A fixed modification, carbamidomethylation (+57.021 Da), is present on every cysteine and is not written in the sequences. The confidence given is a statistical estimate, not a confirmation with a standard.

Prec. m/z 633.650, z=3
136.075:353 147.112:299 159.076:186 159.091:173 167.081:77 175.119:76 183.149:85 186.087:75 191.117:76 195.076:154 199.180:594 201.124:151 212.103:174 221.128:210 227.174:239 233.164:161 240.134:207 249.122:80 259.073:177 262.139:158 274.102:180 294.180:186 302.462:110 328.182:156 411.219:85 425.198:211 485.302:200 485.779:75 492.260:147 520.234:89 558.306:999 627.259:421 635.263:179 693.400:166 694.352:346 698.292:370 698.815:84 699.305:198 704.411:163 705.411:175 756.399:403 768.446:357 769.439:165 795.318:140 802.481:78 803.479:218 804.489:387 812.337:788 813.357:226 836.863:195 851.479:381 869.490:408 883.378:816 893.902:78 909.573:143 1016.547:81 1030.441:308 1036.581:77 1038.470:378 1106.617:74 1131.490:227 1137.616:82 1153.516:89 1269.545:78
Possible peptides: {"KQGMLPLTFANASDYDK": 0.99}
Modified residues: none
Molecular formula: C84H131N21O27S
Monoisotopic mass: 1897.9244 Da
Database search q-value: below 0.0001
Protein: Aconitate hydratase, mitochondrial (A0A7M7IW42)
Residues: 707-723
Neutral mass: 1897.928 Da
Residues the ladder does not order: K1-L5, S13-D14
Interpreted peaks: 147.112 is y1 +K; 262.139 is y2 +D; 425.198 is y3 +Y; 627.259 is y5 +SD; 698.292 is y6 +A; 812.337 is y7 +N; 883.378 is y8 +A; 1030.441 is y9 +F; 1131.490 is y10 +T; 558.306 is b5; 328.182 is b6²⁺ +P; 768.446 is b7 +L; 869.490 is b8 +T; 1016.547 is b9 +F; 795.318 is y7-NH3; 240.134 is b2-NH3; 851.479 is b8-H2O; 159.076 is int. AS; 186.087 is int. QG; 221.128 is int. TF-CO; 249.122 is int. TF; 274.102 is int. ASD; 136.075 is Imm-Y

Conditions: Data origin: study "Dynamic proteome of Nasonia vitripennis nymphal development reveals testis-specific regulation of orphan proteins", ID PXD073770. Origin (species): Nasonia vitripennis. enzyme=trypsin. Acquisition was done on Q Exactive HF.